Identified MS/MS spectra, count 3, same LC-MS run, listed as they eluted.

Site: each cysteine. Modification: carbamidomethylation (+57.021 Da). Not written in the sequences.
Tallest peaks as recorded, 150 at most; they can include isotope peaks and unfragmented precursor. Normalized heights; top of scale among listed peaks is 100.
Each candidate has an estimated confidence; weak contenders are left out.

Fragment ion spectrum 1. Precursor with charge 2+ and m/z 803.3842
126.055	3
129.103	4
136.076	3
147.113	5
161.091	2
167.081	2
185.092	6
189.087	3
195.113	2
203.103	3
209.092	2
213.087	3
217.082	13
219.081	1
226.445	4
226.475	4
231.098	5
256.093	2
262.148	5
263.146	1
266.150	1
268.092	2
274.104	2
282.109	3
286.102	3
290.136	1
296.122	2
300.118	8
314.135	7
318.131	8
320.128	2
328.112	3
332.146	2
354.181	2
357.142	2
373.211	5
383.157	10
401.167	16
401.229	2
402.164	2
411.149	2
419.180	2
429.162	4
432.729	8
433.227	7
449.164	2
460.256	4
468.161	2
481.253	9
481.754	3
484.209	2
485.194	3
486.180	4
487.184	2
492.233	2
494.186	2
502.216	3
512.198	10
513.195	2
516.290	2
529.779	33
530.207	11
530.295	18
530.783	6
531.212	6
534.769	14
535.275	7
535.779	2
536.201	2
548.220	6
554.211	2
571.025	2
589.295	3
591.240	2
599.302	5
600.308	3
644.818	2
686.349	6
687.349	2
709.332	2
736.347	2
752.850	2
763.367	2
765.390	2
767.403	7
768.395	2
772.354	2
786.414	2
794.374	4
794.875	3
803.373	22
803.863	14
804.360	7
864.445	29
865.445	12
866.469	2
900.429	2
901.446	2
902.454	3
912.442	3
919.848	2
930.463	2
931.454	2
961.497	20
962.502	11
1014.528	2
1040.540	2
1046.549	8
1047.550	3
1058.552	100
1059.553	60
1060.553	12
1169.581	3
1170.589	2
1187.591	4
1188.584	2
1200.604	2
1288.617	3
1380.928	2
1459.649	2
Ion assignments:
129.10 y1-H2O
147.11 y1
185.09 internal TT-H2O
189.09 a2
195.11 internal PP
203.10 internal TT
213.09 internal TE-H2O
217.08 b2
231.10 internal TE
266.15 internal PPA
290.14 a3
300.12 b3-H2O
314.14 internal TTE-H2O
318.13 b3
332.15 internal TTE
373.21 y3
401.17 b4-H2O
419.18 b4
432.73 y8++
433.23 y8++ iso1
460.26 internal PPPPA
481.25 y9++
481.75 y9++ iso1
529.78 y10++
530.21 b5-H2O
531.21 b5-H2O iso1
548.22 b5
589.30 internal PPPAPE
599.30 y5
600.31 y5 iso1
644.82 y12++
686.35 y13-H2O++
752.85 y14++
767.40 y7
794.37 p-H2O++
794.88 p-H2O++ iso1
864.45 y8
865.45 y8 iso1
961.50 y9
962.50 y9 iso1
1040.54 y10-H2O
1058.55 y10
1059.55 y10 iso1
1060.55 y10 iso2
1169.58 y11-H2O
1170.59 y11-H2O iso1
1187.59 y11
1188.58 y11 iso1
1459.65 b14
Putative peptide: TDTTEPPPPAPEPEK (confident, 99%)
Modified residues: none
Monoisotopic mass: 1604.7570 Da
Precursor mass error: -2.0 ppm
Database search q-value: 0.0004

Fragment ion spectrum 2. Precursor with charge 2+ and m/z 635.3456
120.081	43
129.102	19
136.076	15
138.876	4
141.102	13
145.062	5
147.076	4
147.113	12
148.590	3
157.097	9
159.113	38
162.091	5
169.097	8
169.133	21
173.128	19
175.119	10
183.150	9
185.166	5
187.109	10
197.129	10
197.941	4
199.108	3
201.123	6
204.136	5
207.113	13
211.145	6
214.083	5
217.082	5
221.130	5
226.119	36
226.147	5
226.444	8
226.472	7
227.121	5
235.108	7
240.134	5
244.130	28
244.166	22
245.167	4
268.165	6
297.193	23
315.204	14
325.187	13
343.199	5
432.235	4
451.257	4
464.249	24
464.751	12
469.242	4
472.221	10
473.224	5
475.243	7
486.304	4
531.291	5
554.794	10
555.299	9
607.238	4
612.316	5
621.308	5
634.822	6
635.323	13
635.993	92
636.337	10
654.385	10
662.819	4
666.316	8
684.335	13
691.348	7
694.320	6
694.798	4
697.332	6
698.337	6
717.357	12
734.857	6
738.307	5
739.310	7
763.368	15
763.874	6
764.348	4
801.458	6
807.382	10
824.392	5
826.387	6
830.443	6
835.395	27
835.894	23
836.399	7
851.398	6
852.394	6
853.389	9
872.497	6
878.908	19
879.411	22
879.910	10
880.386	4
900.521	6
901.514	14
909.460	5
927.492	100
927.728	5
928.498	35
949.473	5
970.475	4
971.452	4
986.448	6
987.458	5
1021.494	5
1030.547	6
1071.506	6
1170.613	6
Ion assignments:
129.10 a2
147.11 y1
157.10 b2
226.12 b3-H2O
244.13 b3
244.17 y2
245.17 y2 iso1
268.17 internal PIG
315.20 a4
325.19 b4-H2O
343.20 b4
464.25 y8++
464.75 y8++ iso1
531.29 y4
684.34 internal PIGEWT
717.36 y6
830.44 y7
927.49 y8
928.50 y8 iso1
1170.61 y11
Putative peptide: VGSVPIGEWTPK (confident, 99%)
Modified residues: none
Monoisotopic mass: 1268.6765 Da
Precursor mass error: +0.1 ppm
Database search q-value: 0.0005

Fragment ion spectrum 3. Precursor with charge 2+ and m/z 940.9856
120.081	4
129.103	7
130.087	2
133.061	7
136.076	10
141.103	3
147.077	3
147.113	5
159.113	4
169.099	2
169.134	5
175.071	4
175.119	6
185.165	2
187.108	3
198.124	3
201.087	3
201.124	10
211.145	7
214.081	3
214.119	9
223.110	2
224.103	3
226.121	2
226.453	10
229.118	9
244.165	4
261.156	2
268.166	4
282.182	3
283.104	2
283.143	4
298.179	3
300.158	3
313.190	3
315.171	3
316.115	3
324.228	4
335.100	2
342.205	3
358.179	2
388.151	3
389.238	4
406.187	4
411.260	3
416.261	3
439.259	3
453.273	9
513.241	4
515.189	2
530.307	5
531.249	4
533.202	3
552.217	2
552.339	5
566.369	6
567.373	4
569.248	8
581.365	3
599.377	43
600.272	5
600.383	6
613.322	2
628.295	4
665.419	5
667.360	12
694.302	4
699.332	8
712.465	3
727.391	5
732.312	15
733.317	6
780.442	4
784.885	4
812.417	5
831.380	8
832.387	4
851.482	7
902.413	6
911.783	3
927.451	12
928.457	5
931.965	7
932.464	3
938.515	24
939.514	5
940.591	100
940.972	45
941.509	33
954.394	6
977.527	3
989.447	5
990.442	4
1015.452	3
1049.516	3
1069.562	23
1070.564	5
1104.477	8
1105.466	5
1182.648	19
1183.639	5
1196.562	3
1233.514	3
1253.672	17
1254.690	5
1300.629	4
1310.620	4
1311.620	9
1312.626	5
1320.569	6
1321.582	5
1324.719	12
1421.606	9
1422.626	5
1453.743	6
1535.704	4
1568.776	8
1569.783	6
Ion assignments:
175.12 y1
214.12 b3
313.19 b4
316.12 internal DEA
416.26 y4
530.31 y5
628.30 b7
667.36 y6
699.33 b8
727.39 y14++
780.44 y7
784.89 y15++
812.42 b9
851.48 y8
931.97 p-H2O++
932.46 p-H2O++ iso1
938.52 y9
939.51 y9 iso1
1069.56 y10
1070.56 y10 iso1
1182.65 y11
1253.67 y12
1324.72 y13
1453.74 y14
1568.78 y15
1569.78 y15 iso1
Putative peptide: GGVVDEAALMSALHNGALR (confident, 99%)
Modified residues: none
Monoisotopic mass: 1879.9574 Da
Precursor mass error: -0.4 ppm
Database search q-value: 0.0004

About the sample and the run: Experimental condition: organism: Mycobacterium smegmatis; material: cell lysate immunoprecipitate; treatment: anti-FLAG pull-down; time: 12 h growth. Protein digestion was performed with trypsin. The instrument in this experiment was orbitrap; ions were fragmented by HCD.